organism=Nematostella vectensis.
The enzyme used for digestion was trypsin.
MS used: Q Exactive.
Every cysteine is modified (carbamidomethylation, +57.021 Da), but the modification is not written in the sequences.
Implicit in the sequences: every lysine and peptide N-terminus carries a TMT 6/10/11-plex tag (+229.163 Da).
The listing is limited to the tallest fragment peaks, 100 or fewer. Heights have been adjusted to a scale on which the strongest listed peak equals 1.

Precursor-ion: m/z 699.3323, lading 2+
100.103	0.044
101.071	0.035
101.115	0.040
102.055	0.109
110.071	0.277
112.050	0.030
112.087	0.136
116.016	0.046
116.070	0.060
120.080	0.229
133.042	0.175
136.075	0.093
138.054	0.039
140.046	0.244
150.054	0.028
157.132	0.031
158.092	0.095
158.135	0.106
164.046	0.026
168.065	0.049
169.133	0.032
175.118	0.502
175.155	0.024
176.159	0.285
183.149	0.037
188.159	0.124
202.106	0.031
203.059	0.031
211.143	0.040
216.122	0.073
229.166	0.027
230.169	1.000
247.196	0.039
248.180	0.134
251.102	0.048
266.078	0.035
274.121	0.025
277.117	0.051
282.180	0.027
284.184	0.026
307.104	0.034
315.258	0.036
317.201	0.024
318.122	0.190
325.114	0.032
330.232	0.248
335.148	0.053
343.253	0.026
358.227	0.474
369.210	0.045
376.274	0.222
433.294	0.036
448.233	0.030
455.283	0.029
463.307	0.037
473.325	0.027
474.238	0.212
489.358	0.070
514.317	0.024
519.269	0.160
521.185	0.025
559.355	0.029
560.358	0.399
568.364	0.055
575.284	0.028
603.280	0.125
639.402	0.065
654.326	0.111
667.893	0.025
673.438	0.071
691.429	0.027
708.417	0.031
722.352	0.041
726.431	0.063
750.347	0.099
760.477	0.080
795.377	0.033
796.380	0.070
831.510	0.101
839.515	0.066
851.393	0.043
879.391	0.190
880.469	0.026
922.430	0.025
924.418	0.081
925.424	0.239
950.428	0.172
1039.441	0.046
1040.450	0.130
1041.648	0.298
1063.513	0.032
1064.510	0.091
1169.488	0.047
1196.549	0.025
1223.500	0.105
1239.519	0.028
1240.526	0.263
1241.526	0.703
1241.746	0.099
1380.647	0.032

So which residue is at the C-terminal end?
It is arginine (R).

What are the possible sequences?
1) EDEFEALCR | 0.99

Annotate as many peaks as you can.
{"E immonium": 102.055, "R-NH3 immonium": 112.087, "F immonium": 120.080, "C(cam) immonium": 133.042, "y1-NH3": 158.092, "y1": 175.118, "tag ion": 230.169, "y2-NH3": 318.122, "y2": 335.148, "y3": 448.233, "b2": 474.238, "y4": 519.269, "int. DEFE": 521.185, "a3": 575.284, "b3": 603.280, "a4": 722.352, "b4": 750.347, "y6": 795.377, "a5": 851.393, "b5": 879.391, "a6": 922.430, "y7": 924.418, "b6": 950.428, "y8": 1039.441, "b7": 1063.513}

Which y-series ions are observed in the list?
y1, y2, y3, y4, y6, y7 and y8.